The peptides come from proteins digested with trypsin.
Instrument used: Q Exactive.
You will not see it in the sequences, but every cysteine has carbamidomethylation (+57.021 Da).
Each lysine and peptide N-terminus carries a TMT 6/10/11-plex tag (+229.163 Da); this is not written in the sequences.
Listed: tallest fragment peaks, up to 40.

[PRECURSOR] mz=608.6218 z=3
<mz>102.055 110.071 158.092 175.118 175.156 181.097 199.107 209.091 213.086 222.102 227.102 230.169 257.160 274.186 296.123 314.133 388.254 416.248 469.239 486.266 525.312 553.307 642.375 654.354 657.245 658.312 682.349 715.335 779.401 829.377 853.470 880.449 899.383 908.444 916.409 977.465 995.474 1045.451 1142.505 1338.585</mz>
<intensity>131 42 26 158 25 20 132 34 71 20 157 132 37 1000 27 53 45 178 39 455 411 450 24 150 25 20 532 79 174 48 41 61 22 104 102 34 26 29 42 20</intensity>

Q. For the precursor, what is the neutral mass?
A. Neutral mass: 1822.844 Da; formula: (m/z − 1.00728) × 3.

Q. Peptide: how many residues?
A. A total of 14 residues.

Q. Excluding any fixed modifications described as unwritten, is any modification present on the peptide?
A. None to report.

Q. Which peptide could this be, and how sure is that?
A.
#1 WHEPESNGGDPDVR (confidence 99%)

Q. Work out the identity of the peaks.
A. 102.055 = imm(E); 110.071 = imm(H); 158.092 = y1-NH3; 175.118 = y1; 199.107 = int(EP-CO); 209.091 = int(EP-H2O); 213.086 = int(DP); 227.102 = int(EP); 230.169 = intact tag; 257.160 = y2-NH3; 274.186 = y2; 296.123 = int(PES-H2O); 314.133 = int(PES); 388.254 = a1; 416.248 = b1; 469.239 = y4-NH3; 486.266 = y4; 525.312 = a2; 553.307 = b2; 654.354 = a3; 658.312 = y6; 682.349 = b3; 715.335 = y7; 779.401 = b4; 829.377 = y8; 880.449 = a5; 899.383 = y9-NH3; 908.444 = b5; 916.409 = y9; 977.465 = b6-H2O; 995.474 = b6; 1045.451 = y10; 1142.505 = y11; 1338.585 = b10